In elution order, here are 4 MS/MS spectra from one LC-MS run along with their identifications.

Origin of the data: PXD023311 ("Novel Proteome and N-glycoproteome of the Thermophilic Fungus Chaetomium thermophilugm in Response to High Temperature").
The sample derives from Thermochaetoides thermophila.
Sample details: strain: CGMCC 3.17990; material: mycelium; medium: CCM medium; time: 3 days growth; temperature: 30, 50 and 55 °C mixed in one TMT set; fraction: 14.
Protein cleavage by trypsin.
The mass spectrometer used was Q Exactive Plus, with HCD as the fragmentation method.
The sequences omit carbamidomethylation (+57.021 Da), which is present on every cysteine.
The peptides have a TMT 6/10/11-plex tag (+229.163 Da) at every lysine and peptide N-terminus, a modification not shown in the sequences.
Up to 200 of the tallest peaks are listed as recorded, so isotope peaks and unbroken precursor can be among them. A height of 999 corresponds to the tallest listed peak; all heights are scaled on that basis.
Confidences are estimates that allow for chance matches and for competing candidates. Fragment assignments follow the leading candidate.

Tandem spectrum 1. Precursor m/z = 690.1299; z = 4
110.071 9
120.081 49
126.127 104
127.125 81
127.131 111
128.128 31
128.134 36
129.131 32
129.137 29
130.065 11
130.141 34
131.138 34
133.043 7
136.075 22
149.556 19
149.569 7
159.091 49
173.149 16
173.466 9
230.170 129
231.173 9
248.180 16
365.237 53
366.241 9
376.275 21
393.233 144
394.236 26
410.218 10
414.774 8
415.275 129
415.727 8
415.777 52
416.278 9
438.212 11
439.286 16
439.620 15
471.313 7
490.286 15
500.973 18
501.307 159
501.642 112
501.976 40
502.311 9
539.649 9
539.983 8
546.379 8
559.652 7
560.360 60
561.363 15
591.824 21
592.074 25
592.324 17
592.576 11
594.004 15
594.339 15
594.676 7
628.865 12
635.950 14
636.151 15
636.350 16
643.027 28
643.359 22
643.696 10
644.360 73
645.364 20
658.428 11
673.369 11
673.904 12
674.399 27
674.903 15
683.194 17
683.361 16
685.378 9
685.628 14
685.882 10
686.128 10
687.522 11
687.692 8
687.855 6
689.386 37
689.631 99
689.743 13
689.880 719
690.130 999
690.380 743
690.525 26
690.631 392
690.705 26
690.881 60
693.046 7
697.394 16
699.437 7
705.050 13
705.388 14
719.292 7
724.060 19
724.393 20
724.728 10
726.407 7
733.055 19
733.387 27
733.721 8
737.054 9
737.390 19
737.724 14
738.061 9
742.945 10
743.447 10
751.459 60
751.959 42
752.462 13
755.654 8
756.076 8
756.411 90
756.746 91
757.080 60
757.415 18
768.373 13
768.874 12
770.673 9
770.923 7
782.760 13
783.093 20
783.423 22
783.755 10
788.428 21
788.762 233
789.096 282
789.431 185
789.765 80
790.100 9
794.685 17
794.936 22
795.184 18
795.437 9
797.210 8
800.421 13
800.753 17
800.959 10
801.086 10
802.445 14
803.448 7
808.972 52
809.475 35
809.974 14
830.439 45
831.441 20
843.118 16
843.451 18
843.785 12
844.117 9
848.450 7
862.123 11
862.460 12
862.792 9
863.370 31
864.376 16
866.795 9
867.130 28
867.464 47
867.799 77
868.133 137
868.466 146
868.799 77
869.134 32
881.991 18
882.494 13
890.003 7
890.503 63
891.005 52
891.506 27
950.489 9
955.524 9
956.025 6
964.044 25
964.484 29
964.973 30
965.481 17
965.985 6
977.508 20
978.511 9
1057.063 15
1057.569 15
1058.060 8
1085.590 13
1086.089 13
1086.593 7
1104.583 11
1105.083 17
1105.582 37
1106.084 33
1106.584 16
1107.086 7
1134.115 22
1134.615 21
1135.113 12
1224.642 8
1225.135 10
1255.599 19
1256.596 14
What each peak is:
m/z 120.08: Imm-F
m/z 126.13: reporter ion
m/z 127.13: reporter ion
m/z 127.13: reporter ion
m/z 128.13: reporter ion
m/z 128.13: reporter ion
m/z 129.13: reporter ion
m/z 129.14: reporter ion
m/z 130.14: reporter ion
m/z 131.14: reporter ion
m/z 136.08: Imm-Y
m/z 159.09: Imm-W
m/z 230.17: whole tag
m/z 231.17: whole tag 13C
m/z 365.24: a1
m/z 366.24: a1 13C
m/z 376.28: y1
m/z 393.23: b1
m/z 394.24: b1 13C
m/z 415.28: y5^2+
m/z 415.78: y5^2+ 13C
m/z 416.28: y5^2+ 13C2
m/z 438.21: int. PPGW
m/z 439.29: y7^3+
m/z 439.62: y7^3+ 13C
m/z 490.29: b2
m/z 501.31: y9^3+
m/z 501.64: y9^3+ 13C
m/z 501.98: y9^3+ 13C2
m/z 502.31: y9^3+ 13C3
m/z 539.65: y10^3+
m/z 539.98: y10^3+ 13C
m/z 560.36: y3
m/z 561.36: y3 13C
m/z 591.82: y16^4+
m/z 592.07: y16^4+ 13C
m/z 592.32: y16^4+ 13C2
m/z 592.58: y16^4+ 13C3
m/z 594.00: y11^3+
m/z 594.34: y11^3+ 13C
m/z 594.68: y11^3+ 13C2
m/z 643.03: y12^3+
m/z 643.36: y12^3+ 13C
m/z 643.70: y12^3+ 13C2
m/z 644.36: b4
m/z 645.36: b4 13C
m/z 658.43: y7^2+
m/z 673.37: int. GEKE
m/z 685.38: precursor-H2O^4+
m/z 685.63: precursor-NH3^4+
m/z 685.88: precursor-NH3^4+ 13C
m/z 686.13: precursor-NH3^4+ 13C2
m/z 689.88: precursor^4+
m/z 690.13: precursor^4+ 13C
m/z 690.38: precursor^4+ 13C2
m/z 690.63: precursor^4+ 13C3
m/z 699.44: y4-NH3
m/z 705.05: y13^3+
m/z 705.39: y13^3+ 13C
m/z 724.06: y14^3+
m/z 724.39: y14^3+ 13C
m/z 724.73: y14^3+ 13C2
m/z 733.06: b14^3+
m/z 733.39: b14^3+ 13C
m/z 733.72: b14^3+ 13C2
m/z 742.95: y9-NH3^2+
m/z 743.45: y9-NH3^2+ 13C
m/z 751.46: y9^2+
m/z 751.96: y9^2+ 13C
m/z 752.46: y9^2+ 13C2
m/z 756.41: y15^3+
m/z 756.75: y15^3+ 13C
m/z 757.08: y15^3+ 13C2
m/z 757.42: y15^3+ 13C3
m/z 788.76: y16^3+
m/z 789.10: y16^3+ 13C
m/z 789.43: y16^3+ 13C2
m/z 789.77: y16^3+ 13C3
m/z 802.45: a5
m/z 803.45: a5 13C
m/z 808.97: y10^2+
m/z 809.48: y10^2+ 13C
m/z 809.97: y10^2+ 13C2
m/z 830.44: b5
m/z 831.44: b5 13C
m/z 881.99: y11-NH3^2+
m/z 882.49: y11-NH3^2+ 13C
m/z 890.50: y11^2+
m/z 891.01: y11^2+ 13C
m/z 891.51: y11^2+ 13C2
m/z 955.52: y12-NH3^2+
m/z 956.03: y12-NH3^2+ 13C
m/z 964.04: y12^2+
m/z 964.48: b12^2+
m/z 977.51: b6
m/z 978.51: b6 13C
m/z 1085.59: y14^2+
m/z 1086.09: y14^2+ 13C
m/z 1086.59: y14^2+ 13C2
m/z 1134.12: y15^2+
m/z 1134.62: y15^2+ 13C
m/z 1135.11: y15^2+ 13C2
m/z 1255.60: b8
m/z 1256.60: b8 13C
Candidate: YPPGWFYDGEKEIRPSK at M+1
Probability: 99%
Chemical formula: C122[13C]12H197N26[15N]3O33; Monoisotopic mass: 2755.4942 Da; Matched intensity: 78%; Bonds covered: 12 of 16; Order taken from the database: G9-E10, K11-E12, I13-R14, P15-S16

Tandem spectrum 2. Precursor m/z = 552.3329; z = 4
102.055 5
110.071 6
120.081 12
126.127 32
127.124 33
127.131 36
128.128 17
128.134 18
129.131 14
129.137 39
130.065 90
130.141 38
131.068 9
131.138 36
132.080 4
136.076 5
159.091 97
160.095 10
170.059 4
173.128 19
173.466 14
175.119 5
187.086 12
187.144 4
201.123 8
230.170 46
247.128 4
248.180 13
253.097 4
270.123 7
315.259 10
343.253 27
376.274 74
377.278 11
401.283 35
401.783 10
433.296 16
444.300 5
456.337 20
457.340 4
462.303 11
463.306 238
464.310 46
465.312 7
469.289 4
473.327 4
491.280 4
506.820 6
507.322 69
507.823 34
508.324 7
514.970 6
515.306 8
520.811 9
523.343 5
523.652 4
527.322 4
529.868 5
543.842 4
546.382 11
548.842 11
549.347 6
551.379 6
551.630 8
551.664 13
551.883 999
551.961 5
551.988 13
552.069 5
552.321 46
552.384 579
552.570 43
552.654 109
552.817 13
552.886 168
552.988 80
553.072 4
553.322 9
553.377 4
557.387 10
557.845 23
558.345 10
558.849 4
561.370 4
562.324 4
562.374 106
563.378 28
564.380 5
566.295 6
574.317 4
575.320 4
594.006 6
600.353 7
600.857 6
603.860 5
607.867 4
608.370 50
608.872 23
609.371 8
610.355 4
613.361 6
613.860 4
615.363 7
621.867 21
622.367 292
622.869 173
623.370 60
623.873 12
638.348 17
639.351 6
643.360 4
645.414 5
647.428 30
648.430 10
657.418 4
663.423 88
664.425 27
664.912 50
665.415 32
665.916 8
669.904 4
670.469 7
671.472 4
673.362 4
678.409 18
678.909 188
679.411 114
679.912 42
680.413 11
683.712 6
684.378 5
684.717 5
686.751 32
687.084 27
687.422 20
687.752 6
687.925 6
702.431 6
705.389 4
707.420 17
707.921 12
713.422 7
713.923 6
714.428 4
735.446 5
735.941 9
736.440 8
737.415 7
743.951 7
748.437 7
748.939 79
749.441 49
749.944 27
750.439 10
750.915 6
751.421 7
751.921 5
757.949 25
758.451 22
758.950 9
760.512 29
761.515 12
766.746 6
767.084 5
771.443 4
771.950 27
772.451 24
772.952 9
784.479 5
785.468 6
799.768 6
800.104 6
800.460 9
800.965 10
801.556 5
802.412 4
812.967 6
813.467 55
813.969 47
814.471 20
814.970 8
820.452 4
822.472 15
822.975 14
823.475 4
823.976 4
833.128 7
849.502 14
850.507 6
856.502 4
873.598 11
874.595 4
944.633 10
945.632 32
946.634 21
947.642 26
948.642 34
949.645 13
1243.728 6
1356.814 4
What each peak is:
m/z 102.06: Imm-E
m/z 126.13: reporter ion
m/z 127.12: reporter ion
m/z 127.13: reporter ion
m/z 128.13: reporter ion
m/z 128.13: reporter ion
m/z 129.13: reporter ion
m/z 129.14: reporter ion
m/z 130.14: reporter ion
m/z 131.14: reporter ion
m/z 159.09: Imm-W
m/z 160.10: Imm-W 13C
m/z 173.13: int. TV-CO
m/z 201.12: int. TV
m/z 230.17: whole tag
m/z 376.27: y1
m/z 377.28: y1 13C
m/z 401.28: b3^2+
m/z 401.78: b3^2+ 13C
m/z 444.30: b2
m/z 463.31: y2
m/z 464.31: y2 13C
m/z 465.31: y2 13C2
m/z 507.32: b5^2+
m/z 507.82: b5^2+ 13C
m/z 508.32: b5^2+ 13C2
m/z 548.84: b6-H2O^2+
m/z 549.35: b6-H2O^2+ 13C
m/z 557.85: b6^2+
m/z 558.35: b6^2+ 13C
m/z 558.85: b6^2+ 13C2
m/z 562.37: y3
m/z 563.38: y3 13C
m/z 564.38: y3 13C2
m/z 613.36: b7-H2O^2+
m/z 613.86: b7-H2O^2+ 13C
m/z 622.37: b7^2+
m/z 622.87: b7^2+ 13C
m/z 623.37: b7^2+ 13C2
m/z 623.87: b7^2+ 13C3
m/z 645.41: y4-H2O
m/z 663.42: y4
m/z 664.43: y4 13C
m/z 669.90: b8-H2O^2+
m/z 678.91: b8^2+
m/z 679.41: b8^2+ 13C
m/z 679.91: b8^2+ 13C2
m/z 680.41: b8^2+ 13C3
m/z 771.95: b9^2+
m/z 772.45: b9^2+ 13C
m/z 772.95: b9^2+ 13C2
m/z 801.56: b3
m/z 813.47: b10-H2O^2+
m/z 813.97: b10-H2O^2+ 13C
m/z 814.47: b10-H2O^2+ 13C2
m/z 814.97: b10-H2O^2+ 13C3
m/z 822.47: b10^2+
m/z 822.98: b10^2+ 13C
m/z 823.48: b10^2+ 13C2
m/z 823.98: b10^2+ 13C3
m/z 849.50: y5
m/z 850.51: y5 13C
m/z 1243.73: b7
m/z 1356.81: b8
Candidate: TLKPDTEIWTVSK at M+1
Probability: 98%
Chemical formula: C93[13C]12H172N19[15N]3O28; Monoisotopic mass: 2204.3025 Da; Matched intensity: 41%; Bonds covered: 10 of 12; Order taken from the database: T1-L2, P4-D5

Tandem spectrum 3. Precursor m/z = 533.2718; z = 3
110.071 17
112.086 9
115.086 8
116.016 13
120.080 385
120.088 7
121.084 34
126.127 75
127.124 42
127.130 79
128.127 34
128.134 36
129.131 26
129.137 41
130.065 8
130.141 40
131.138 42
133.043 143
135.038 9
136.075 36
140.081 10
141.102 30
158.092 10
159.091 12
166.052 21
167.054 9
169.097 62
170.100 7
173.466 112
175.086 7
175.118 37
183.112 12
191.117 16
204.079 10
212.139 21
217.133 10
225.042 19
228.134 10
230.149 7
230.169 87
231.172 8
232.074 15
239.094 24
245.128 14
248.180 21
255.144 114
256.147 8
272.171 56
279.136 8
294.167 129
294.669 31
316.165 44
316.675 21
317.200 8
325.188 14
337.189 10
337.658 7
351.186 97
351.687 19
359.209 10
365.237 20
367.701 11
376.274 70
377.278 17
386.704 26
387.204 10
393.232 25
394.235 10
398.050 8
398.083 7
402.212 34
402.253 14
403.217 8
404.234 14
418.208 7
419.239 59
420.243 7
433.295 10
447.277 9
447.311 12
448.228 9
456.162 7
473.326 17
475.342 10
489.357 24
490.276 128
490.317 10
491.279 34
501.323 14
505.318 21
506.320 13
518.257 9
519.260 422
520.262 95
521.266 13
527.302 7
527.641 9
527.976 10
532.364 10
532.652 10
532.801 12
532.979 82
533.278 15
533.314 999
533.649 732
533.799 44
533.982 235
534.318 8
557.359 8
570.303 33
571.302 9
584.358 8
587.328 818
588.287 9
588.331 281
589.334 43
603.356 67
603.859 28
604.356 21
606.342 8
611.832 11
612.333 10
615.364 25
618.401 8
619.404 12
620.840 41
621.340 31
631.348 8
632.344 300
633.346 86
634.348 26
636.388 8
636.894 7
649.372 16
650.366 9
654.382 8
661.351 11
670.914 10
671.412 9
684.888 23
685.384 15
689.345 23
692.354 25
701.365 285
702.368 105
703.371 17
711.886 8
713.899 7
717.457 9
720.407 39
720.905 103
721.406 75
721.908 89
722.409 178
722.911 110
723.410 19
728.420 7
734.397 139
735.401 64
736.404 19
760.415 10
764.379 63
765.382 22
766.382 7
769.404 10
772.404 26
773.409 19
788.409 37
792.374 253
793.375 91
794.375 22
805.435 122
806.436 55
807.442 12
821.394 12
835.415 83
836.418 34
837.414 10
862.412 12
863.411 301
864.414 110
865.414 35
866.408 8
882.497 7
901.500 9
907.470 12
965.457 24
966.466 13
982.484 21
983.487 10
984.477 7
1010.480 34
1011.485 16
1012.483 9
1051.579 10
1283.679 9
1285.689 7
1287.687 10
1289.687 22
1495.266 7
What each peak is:
m/z 112.09: Imm-R-NH3
m/z 120.08: Imm-F
m/z 121.08: Imm-F 13C
m/z 126.13: reporter ion
m/z 127.12: reporter ion
m/z 127.13: reporter ion
m/z 128.13: reporter ion
m/z 128.13: reporter ion
m/z 129.13: reporter ion
m/z 129.14: reporter ion
m/z 130.14: reporter ion
m/z 131.14: reporter ion
m/z 133.04: Imm-C(cam)
m/z 141.10: int. PA-CO
m/z 158.09: y1-NH3
m/z 169.10: int. PA
m/z 170.10: int. PA 13C
m/z 175.12: y1
m/z 204.08: int. CA-CO
m/z 217.13: int. FP-CO
m/z 230.17: whole tag
m/z 231.17: whole tag 13C
m/z 232.07: int. CA
m/z 245.13: int. FP
m/z 255.14: y2-NH3
m/z 256.15: y2-NH3 13C
m/z 272.17: y2
m/z 294.17: y5^2+
m/z 294.67: y5^2+ 13C
m/z 316.17: int. AFP
m/z 317.20: b1
m/z 367.70: y6^2+
m/z 387.20: int. AFPA
m/z 402.21: y3-NH3
m/z 403.22: y3-NH3 13C
m/z 404.23: b2
m/z 419.24: y3
m/z 420.24: y3 13C
m/z 490.28: y4
m/z 491.28: y4 13C
m/z 519.26: b3
m/z 520.26: b3 13C
m/z 521.27: b3 13C2
m/z 570.30: y5-NH3
m/z 571.30: y5-NH3 13C
m/z 587.33: y5
m/z 588.29: y10-H2O^2+
m/z 588.33: y5 13C
m/z 589.33: y5 13C2
m/z 632.34: b4
m/z 633.35: b4 13C
m/z 634.35: b4 13C2
m/z 734.40: y6
m/z 735.40: y6 13C
m/z 736.40: y6 13C2
m/z 764.38: a5
m/z 765.38: a5 13C
m/z 766.38: a5 13C2
m/z 788.41: y7-NH3
m/z 792.37: b5
m/z 793.38: b5 13C
m/z 794.38: b5 13C2
m/z 805.44: y7
m/z 806.44: y7 13C
m/z 807.44: y7 13C2
m/z 835.42: a6
m/z 836.42: a6 13C
m/z 837.41: a6 13C2
m/z 863.41: b6
m/z 864.41: b6 13C
m/z 865.41: b6 13C2
m/z 965.46: y8
m/z 966.47: y8 13C
m/z 982.48: a7
m/z 983.49: a7 13C
m/z 1010.48: b7
m/z 1011.49: b7 13C
m/z 1012.48: b7 13C2
Candidate: SSDLCAFPAFPR at M+1
Probability: 99%
Chemical formula: C69[13C]4H110N17[15N]O20S; Monoisotopic mass: 1595.7969 Da; Matched intensity: 54%; Bonds covered: 11 of 11; Order taken from the database: none

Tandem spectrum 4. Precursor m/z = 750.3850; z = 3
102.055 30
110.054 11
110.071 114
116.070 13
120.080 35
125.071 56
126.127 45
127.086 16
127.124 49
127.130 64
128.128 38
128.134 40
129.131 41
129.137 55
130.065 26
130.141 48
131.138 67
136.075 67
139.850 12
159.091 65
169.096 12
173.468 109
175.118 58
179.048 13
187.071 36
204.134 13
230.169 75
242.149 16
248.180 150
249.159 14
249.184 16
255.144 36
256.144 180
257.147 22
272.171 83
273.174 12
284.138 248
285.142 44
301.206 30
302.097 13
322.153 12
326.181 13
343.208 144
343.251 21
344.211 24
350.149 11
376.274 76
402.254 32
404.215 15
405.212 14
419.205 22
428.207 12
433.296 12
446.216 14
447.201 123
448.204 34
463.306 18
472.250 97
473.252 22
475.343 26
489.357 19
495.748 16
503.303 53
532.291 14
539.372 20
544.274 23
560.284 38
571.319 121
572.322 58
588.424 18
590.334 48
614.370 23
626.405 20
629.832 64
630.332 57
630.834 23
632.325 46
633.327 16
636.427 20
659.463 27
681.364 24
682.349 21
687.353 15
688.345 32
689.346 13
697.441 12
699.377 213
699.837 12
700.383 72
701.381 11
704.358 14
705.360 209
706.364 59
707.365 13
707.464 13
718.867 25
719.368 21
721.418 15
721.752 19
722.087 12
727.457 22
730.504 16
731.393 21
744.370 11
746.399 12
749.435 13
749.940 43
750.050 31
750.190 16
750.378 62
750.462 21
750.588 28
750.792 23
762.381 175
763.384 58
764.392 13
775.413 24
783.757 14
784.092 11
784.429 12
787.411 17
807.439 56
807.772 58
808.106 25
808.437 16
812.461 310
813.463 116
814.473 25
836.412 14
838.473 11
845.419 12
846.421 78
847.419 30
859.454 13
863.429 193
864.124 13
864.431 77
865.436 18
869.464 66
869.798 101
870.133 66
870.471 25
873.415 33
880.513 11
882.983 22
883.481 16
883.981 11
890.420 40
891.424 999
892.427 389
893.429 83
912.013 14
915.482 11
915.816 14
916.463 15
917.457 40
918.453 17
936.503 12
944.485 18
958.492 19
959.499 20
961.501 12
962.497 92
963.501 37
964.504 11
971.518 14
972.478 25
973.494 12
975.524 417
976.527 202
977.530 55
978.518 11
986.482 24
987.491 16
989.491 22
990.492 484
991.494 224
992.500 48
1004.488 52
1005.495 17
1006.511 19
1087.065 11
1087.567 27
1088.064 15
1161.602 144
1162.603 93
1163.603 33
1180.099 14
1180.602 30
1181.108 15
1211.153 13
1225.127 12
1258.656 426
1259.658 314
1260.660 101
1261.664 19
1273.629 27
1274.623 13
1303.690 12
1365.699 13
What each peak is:
m/z 102.06: Imm-E
m/z 126.13: reporter ion
m/z 127.12: reporter ion
m/z 127.13: reporter ion
m/z 128.13: reporter ion
m/z 128.13: reporter ion
m/z 129.13: reporter ion
m/z 129.14: reporter ion
m/z 130.14: reporter ion
m/z 131.14: reporter ion
m/z 136.08: Imm-Y
m/z 159.09: Imm-W
m/z 169.10: int. AP
m/z 175.12: y1
m/z 187.07: int. GE
m/z 230.17: whole tag
m/z 242.15: int. LQ
m/z 255.14: y2-NH3
m/z 256.14: int. PW-CO
m/z 257.15: int. PW-CO 13C
m/z 272.17: y2
m/z 273.17: y2 13C
m/z 284.14: int. PW
m/z 285.14: int. PW 13C
m/z 301.21: b1
m/z 302.10: int. DGE
m/z 322.15: int. WY-CO
m/z 326.18: y3-NH3
m/z 343.21: y3
m/z 344.21: y3 13C
m/z 350.15: int. WY
m/z 402.25: b2
m/z 405.21: int. YLQ
m/z 447.20: int. PWY
m/z 448.20: int. PWY 13C
m/z 472.25: y4
m/z 473.25: y4 13C
m/z 503.30: b3
m/z 560.28: int. PWYL
m/z 571.32: y5
m/z 572.32: y5 13C
m/z 590.33: b4
m/z 629.83: y10^2+
m/z 630.33: y10^2+ 13C
m/z 630.83: y10^2+ 13C2
m/z 681.36: y6-H2O
m/z 682.35: y6-NH3
m/z 687.35: b5-H2O
m/z 688.35: int. PWYLQ
m/z 689.35: int. PWYLQ 13C
m/z 699.38: y6
m/z 700.38: y6 13C
m/z 701.38: y6 13C2
m/z 705.36: b5
m/z 706.36: b5 13C
m/z 707.37: b5 13C2
m/z 744.37: precursor-NH3^3+
m/z 750.05: precursor^3+
m/z 750.38: precursor^3+ 13C
m/z 762.38: b6
m/z 763.38: b6 13C
m/z 764.39: b6 13C2
m/z 787.41: int. PWYLQV
m/z 812.46: y7
m/z 813.46: y7 13C
m/z 814.47: y7 13C2
m/z 863.43: a7
m/z 864.43: a7 13C
m/z 865.44: a7 13C2
m/z 891.42: b7
m/z 892.43: b7 13C
m/z 893.43: b7 13C2
m/z 958.49: y8-NH3
m/z 959.50: y8-NH3 13C
m/z 962.50: a8
m/z 963.50: a8 13C
m/z 964.50: a8 13C2
m/z 972.48: b8-H2O
m/z 975.52: y8
m/z 976.53: y8 13C
m/z 977.53: y8 13C2
m/z 990.49: b8
m/z 991.49: b8 13C
m/z 992.50: b8 13C2
m/z 1161.60: y9
m/z 1162.60: y9 13C
m/z 1163.60: y9 13C2
m/z 1258.66: y10
m/z 1259.66: y10 13C
m/z 1260.66: y10 13C2
m/z 1261.66: y10 13C3
m/z 1273.63: b10
m/z 1274.62: b10 13C
Candidate: ATTSDGEVPWYLQVEAPR at M+1
Probability: 99%
Chemical formula: C98[13C]4H155N24[15N]O32; Monoisotopic mass: 2247.1375 Da; Matched intensity: 76%; Bonds covered: 17 of 17; Order taken from the database: none